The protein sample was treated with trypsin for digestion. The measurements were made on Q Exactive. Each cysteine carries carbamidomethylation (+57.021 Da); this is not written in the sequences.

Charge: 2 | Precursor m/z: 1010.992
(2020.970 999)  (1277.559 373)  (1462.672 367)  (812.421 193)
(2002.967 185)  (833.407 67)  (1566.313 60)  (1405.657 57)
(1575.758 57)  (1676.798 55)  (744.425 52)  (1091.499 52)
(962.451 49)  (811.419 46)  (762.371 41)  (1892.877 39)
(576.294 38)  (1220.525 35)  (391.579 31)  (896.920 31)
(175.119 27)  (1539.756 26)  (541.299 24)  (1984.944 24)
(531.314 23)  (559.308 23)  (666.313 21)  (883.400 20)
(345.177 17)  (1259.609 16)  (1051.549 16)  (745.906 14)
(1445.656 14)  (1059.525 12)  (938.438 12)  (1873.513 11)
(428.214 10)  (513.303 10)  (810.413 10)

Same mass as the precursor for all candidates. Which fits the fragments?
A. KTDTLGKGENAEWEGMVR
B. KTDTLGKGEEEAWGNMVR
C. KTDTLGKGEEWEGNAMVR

Answer: B, KTDTLGKGEEEAWGNMVR. Matched b and y fragment ions: 12 for A, 18 for B and 14 for C.

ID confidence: confident
Matched peaks: y1 = 175.119; y5 = 576.294; y6 = 762.371; y7 = 833.407; y8 = 962.451; y9 = 1091.499; y10 = 1220.525; y11 = 1277.559; y12 = 1405.657; y13 = 1462.672; y14 = 1575.758; y15 = 1676.798; y17 = 1892.877; b3 = 345.177; b5 = 559.308; b7 = 744.425; b10 = 1059.525; b12 = 1259.609; y13-NH3 = 1445.656; y17-NH3++ = 938.438; b4-H2O = 428.214; b5-H2O = 541.299; a5 = 531.314; p = 2020.970